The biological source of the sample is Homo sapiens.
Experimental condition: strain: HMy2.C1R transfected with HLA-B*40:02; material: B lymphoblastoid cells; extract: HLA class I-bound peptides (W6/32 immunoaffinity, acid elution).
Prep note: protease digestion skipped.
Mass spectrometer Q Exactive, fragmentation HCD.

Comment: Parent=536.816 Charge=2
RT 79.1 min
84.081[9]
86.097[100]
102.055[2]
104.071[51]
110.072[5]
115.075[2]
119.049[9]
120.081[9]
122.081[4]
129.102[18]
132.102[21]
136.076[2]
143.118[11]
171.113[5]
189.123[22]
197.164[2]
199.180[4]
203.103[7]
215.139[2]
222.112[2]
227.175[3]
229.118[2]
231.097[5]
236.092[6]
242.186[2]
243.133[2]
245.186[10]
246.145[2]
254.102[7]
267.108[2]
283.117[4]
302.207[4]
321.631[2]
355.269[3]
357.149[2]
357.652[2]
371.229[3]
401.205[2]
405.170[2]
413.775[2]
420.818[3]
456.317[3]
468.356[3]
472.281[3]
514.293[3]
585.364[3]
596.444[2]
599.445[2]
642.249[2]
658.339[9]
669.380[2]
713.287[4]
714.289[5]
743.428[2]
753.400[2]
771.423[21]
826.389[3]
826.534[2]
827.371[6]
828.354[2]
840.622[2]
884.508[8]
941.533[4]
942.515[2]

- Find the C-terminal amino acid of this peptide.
  Leucine or isoleucine, L/I.

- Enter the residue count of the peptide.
  10 residues in total.

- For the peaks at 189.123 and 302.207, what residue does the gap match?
  It works out to 113.084, which fits leucine or isoleucine (L/I) (residue mass 113.084).

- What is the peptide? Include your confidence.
  1. KEIASEIIGL (prob. 0.95)
2. KDSLVDIIGI (prob. 0.05)
The evidence is split between these peptides.

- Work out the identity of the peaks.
  m/z 132.102: y1+
m/z 189.123: y2+
m/z 302.207: y3+
m/z 371.229: b3+
m/z 658.339: b6+
m/z 771.423: b7+
m/z 884.508: b8+
m/z 941.533: b9+
m/z 171.113: y2-H2O+
m/z 743.428: a7+
m/z 199.180: int. II-CO
m/z 215.139: int. EI-CO
m/z 227.175: int. II
m/z 243.133: int. EI
m/z 401.205: int. EIAS
m/z 84.081: imm. K-NH3
m/z 86.097: imm. L/I
m/z 102.055: imm. E

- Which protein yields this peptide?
  Fanconi anemia group I protein (FANCI, Q9NVI1), residues 83 to 92.

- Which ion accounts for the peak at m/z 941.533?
  The ion b9+ gives the peak at m/z 941.533; it corresponds to the first 9 residues (KEIASEIIG), charge 1+.

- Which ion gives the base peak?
  The signal at m/z 86.097 is annotated imm. L/I: the immonium ion of leucine or isoleucine.

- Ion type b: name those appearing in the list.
  b3, b6, b7, b8 and b9.